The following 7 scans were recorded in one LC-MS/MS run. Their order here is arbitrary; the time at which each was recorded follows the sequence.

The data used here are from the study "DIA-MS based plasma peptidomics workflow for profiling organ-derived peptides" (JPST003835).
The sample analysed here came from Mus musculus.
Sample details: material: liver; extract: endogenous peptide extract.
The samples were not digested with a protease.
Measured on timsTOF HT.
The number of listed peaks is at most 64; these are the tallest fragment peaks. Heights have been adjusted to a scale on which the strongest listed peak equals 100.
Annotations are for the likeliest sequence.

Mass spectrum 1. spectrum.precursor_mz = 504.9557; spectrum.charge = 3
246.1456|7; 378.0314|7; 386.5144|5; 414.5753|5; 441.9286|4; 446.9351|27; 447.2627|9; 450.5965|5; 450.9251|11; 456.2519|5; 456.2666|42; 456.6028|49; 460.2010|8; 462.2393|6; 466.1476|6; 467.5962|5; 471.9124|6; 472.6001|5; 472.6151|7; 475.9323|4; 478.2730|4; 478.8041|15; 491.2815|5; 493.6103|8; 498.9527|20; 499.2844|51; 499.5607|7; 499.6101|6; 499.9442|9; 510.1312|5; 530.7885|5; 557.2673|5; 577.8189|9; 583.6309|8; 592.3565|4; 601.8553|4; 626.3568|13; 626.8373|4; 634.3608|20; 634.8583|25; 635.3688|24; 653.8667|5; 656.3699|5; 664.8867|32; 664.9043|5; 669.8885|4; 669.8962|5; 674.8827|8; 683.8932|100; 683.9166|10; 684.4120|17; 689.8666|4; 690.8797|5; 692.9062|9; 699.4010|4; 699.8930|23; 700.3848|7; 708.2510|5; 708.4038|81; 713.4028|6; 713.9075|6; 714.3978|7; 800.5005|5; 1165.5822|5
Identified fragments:
246.1456  y2
478.8041  y8++
498.9527  p-H2O+++
499.2844  p-NH3+++
577.8189  b10++
634.3608  b11++
634.8583  b11++ M+1
656.3699  y11-NH3++
664.8867  y11++
683.8932  b12++
699.4010  y12-H2O++
699.8930  y12-NH3++
708.4038  y12++
800.5005  y7
Match: PSEKDRAKKNLVQ
Match probability: 0.99
Other contenders: n/a
Eluted at 5.5 min

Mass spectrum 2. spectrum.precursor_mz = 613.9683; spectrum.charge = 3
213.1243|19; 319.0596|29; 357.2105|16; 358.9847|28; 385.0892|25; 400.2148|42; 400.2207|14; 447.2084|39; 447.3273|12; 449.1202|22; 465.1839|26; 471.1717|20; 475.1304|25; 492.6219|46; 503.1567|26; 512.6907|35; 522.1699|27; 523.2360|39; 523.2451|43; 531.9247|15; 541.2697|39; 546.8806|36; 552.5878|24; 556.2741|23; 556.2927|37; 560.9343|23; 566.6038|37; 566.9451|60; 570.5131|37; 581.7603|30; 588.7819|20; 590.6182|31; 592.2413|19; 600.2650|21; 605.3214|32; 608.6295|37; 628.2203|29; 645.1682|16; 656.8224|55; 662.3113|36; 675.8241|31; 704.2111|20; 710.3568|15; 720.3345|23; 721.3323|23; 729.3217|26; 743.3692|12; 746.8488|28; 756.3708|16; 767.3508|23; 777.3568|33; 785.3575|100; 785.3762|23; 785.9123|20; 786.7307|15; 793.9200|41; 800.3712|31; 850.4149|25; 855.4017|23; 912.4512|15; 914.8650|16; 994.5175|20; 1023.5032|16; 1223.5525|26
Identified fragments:
400.2207  b4
556.2741  y10++
566.6038  y15+++
600.2650  y5
746.8488  b14++
756.3708  y6
785.3575  y14++
800.3712  b8
912.4512  y8
1023.5032  y9-NH3
1223.5525  y11-NH3
Match: AAKEEAEAQGVRDHESL
Match probability: 0.99
Other contenders: n/a
Eluted at 9.2 min

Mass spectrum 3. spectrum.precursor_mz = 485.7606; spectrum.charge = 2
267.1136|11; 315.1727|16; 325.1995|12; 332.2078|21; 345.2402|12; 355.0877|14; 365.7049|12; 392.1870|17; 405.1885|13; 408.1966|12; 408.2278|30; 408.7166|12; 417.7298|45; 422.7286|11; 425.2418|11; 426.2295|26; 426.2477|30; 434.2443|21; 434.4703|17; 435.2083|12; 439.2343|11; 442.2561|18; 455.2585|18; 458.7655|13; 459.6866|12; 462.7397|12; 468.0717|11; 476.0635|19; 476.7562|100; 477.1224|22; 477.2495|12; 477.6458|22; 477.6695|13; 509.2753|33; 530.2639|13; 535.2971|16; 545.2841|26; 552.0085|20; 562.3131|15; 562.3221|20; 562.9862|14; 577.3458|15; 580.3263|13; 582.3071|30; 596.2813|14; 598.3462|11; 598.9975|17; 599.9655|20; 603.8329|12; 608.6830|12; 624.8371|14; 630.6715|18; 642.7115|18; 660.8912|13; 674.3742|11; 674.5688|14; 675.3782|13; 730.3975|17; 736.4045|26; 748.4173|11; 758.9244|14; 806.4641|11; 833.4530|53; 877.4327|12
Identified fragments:
365.7049  b7-H2O++
408.2278  y4
408.7166  y8-NH3++
434.2443  int. TKGF
476.7562  p-H2O++
477.2495  p-NH3++
509.2753  y5
545.2841  b5-H2O
736.4045  y7
748.4173  b7
833.4530  y8
Match: HPNLTKGFG
Match probability: 0.99
Other contenders: n/a
Eluted at 11.9 min

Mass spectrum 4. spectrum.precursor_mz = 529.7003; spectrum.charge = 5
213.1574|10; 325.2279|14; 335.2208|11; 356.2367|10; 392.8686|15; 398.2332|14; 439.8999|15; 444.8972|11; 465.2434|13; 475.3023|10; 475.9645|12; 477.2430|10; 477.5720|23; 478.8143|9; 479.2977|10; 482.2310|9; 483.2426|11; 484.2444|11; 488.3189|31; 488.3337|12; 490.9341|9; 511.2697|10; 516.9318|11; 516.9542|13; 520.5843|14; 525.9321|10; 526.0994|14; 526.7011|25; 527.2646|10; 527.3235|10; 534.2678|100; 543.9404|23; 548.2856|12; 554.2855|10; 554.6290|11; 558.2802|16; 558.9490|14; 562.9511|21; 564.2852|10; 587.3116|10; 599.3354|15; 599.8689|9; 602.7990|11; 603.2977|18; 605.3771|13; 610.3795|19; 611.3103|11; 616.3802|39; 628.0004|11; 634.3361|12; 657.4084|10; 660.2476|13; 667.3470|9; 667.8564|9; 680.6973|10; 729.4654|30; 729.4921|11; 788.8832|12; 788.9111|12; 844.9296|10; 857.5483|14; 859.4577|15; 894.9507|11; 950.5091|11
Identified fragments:
444.8972  b10+++
478.8143  y8++
488.3189  y4
525.9321  b12+++
526.0994  p-H2O^5
534.2678  b8++
599.8689  y10++
602.7990  b9++
616.3802  y5
729.4654  y6
844.9296  b13++
857.5483  y7
Match: SRLRYFEDHKNEIVKIQSLLR
Match probability: 0.99
Other contenders: n/a
Eluted at 29.8 min

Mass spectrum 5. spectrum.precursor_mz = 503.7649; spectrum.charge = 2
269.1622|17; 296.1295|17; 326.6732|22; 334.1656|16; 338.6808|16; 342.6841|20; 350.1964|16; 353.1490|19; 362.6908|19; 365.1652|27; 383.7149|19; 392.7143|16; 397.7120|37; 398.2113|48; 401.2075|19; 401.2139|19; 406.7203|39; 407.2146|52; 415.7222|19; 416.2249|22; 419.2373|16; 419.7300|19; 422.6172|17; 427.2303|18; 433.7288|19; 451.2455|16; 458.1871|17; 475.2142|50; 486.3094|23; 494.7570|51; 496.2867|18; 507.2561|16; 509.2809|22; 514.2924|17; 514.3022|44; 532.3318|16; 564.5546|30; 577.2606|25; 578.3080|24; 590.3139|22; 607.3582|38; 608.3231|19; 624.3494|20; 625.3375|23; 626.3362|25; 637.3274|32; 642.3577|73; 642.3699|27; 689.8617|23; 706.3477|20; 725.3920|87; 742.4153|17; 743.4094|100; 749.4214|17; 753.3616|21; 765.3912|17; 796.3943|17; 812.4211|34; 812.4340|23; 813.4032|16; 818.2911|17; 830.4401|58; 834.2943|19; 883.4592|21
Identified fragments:
269.1622  b3-H2O
365.1652  y4
401.2139  b4
406.7203  b8-H2O++
407.2146  b8-NH3++
415.7222  b8++
451.2455  b9++
475.2142  y5-H2O
494.7570  p-H2O++
496.2867  b5-H2O
514.3022  b5
624.3494  b6-H2O
625.3375  b6-NH3
642.3577  b6
725.3920  b7-H2O
743.4094  b7
812.4211  b8-H2O
813.4032  b8-NH3
830.4401  b8
883.4592  b9-H2O
Match: ASKNLQTSAS
Match probability: 0.99
Other contenders: n/a
Eluted at 5.6 min

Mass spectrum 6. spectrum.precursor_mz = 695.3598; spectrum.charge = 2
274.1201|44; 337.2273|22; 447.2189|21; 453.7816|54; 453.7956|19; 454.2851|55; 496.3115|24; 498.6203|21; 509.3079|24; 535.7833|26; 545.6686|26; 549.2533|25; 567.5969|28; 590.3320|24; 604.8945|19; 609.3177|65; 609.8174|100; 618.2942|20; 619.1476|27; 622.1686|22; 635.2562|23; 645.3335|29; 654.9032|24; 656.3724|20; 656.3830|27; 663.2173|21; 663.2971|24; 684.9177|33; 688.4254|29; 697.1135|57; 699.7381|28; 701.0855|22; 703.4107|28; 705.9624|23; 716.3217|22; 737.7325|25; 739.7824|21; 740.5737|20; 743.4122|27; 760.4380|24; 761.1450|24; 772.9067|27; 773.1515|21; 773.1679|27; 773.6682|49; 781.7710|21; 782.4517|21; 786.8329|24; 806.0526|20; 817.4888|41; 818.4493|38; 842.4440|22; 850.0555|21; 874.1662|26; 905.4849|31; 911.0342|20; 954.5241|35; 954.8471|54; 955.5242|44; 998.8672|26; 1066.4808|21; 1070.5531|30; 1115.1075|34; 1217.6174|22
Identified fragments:
509.3079  y4
535.7833  y9++
609.3177  y10++
656.3724  y5
663.2971  b6
716.3217  b7-H2O
842.4440  y7
955.5242  y8
1070.5531  y9
1217.6174  y10
Match: TAFDLDAFKKFS
Match probability: 0.99
Other contenders: n/a
Eluted at 36.8 min

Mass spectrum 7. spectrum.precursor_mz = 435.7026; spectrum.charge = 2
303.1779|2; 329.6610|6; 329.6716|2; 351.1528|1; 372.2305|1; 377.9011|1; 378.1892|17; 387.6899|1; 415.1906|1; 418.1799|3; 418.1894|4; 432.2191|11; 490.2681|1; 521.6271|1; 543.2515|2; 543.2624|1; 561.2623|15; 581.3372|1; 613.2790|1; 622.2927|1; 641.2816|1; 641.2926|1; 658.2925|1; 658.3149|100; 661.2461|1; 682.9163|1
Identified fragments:
303.1779  y3
329.6610  y6++
378.1892  y7++
415.1906  y4-NH3
432.2191  y4
543.2515  y5-H2O
561.2623  y5
641.2926  y6-NH3
658.3149  y6
Match: DPPEEAGR
Match probability: 0.99
Other contenders: n/a
Eluted at 5.6 min